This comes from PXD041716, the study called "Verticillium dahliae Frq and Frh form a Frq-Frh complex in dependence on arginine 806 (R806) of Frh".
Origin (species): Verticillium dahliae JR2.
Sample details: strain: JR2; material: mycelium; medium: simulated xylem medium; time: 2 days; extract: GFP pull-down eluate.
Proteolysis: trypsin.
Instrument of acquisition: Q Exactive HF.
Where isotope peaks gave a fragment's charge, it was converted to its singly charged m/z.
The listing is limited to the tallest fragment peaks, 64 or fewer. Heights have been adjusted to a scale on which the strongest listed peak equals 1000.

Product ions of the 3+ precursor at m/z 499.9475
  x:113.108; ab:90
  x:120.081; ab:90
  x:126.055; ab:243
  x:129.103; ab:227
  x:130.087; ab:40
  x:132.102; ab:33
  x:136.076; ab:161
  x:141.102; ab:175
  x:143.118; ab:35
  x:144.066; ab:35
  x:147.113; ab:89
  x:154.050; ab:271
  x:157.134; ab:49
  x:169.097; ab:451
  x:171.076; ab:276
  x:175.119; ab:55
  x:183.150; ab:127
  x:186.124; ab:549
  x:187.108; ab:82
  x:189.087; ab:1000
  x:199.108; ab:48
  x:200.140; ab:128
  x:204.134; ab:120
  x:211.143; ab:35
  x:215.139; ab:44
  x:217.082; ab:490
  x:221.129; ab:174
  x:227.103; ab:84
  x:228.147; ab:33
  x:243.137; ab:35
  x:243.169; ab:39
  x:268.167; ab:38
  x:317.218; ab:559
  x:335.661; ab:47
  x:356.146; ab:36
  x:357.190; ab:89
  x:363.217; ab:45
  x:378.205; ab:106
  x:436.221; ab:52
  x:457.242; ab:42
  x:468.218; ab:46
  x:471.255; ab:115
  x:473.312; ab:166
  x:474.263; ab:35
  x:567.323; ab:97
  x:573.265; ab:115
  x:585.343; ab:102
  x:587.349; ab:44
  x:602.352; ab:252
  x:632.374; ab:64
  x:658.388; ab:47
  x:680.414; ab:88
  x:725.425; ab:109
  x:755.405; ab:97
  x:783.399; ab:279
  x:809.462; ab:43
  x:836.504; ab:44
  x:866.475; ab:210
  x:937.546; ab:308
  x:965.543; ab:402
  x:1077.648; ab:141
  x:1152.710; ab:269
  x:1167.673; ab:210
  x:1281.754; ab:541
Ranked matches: {"SEEARPIIEGVK(cam)I": 0.90}
Calculated monoisotopic mass: 1496.8199 Da; Precursor error: +0.5 ppm; Cleavages seen: 9 of 12; Source protein: Mandelate racemase/muconate lactonizing enzyme C-terminal domain-containing protein (BJF96_g3014, A0A2J8F7A9); Residues: 439-451; Species: Verticillium dahliae; Neutral mass: 1496.821 Da
Peak labels: 189.087 a_2, 317.218 y_2, 1281.754 y_11, 217.082 b_2, 783.399 b_7, 1152.710 y_10, 602.352 y_5, 473.312 y_4, 573.265 b_5, 471.255 int. EGVK(cam), 755.405 a_7, 357.190 int. EAR, 632.374 y_11-18^2, 335.661 b_6^2, 132.102 y_1